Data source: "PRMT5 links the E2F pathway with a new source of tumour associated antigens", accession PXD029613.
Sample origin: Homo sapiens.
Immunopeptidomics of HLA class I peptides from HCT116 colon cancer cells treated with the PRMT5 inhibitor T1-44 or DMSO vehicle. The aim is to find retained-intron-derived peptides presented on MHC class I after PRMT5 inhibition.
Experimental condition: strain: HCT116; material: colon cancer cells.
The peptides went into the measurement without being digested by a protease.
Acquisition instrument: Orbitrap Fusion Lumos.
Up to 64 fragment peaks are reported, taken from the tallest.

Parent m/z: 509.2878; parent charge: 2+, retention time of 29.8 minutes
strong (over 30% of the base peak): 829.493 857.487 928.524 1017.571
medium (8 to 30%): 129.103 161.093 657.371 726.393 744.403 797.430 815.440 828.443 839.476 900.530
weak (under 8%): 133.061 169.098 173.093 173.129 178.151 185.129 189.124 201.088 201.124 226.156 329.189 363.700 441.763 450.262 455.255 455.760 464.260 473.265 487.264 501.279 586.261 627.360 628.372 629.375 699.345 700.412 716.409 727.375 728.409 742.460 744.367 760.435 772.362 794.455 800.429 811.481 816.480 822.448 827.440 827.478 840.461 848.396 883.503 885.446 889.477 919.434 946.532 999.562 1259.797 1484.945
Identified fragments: 161.09 = y_2; 760.44 = y_8; 889.48 = y_9; 501.28 = b_4; 657.37 = b_6; 329.19 = b_6^2; 744.40 = b_7; 857.49 = b_8; 928.52 = b_9; 726.39 = b_7-H2O; 727.38 = b_7-NH3; 363.70 = b_7-H2O^2; 839.48 = b_8-H2O; 840.46 = b_8-NH3; 455.76 = b_9-H2O^2; 629.38 = a_6; 716.41 = a_7; 829.49 = a_8; 900.53 = a_9; 1017.57 = p; 173.13 = internal SL-CO; 185.13 = internal LA; 201.12 = internal SL
Top hit: KERSGVSLAA (confidence 99%)
Molecular formula: C42H76N14O15; Mass error: -0.4 ppm; Bonds covered: 7 of 9; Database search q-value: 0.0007; Precursor neutral mass: 1016.561 Da